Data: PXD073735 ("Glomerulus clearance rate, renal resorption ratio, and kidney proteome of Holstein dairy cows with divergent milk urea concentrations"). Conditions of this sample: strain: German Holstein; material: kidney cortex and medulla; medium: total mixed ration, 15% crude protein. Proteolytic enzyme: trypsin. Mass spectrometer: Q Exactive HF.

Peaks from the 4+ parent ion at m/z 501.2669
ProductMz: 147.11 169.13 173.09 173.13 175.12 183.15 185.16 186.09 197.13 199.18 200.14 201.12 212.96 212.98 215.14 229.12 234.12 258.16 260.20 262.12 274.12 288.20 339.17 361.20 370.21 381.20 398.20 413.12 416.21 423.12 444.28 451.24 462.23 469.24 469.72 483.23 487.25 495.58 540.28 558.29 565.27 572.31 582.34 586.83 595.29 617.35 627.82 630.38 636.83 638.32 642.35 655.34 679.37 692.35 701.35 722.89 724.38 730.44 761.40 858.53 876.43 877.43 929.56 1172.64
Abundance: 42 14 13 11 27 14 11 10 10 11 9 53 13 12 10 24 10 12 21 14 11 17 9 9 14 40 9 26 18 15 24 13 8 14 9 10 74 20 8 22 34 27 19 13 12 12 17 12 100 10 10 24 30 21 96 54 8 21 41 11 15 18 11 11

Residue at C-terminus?
Lysine, i.e. K.

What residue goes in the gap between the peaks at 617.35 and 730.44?
Gap: 113.09 | Match: leucine or isoleucine (L/I) | Residue mass: 113.08

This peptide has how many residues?
19 residues.

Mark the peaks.
m/z 147.11: y1
m/z 260.20: y2
m/z 617.35: y5
m/z 730.44: y6
m/z 858.53: y7
m/z 929.56: y8
m/z 1172.64: y10
m/z 586.83: y10²⁺
m/z 679.37: y12²⁺
m/z 722.89: y13²⁺
m/z 416.21: b4
m/z 487.25: b5
m/z 558.29: b6
m/z 642.35: y11-NH3²⁺
m/z 398.20: b4-H2O
m/z 469.24: b5-H2O
m/z 540.28: b6-H2O

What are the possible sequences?
KTADAASGQNEAKLDEILK [99%]

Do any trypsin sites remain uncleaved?
The chain stayed uncut after K1 and K13, which makes 2.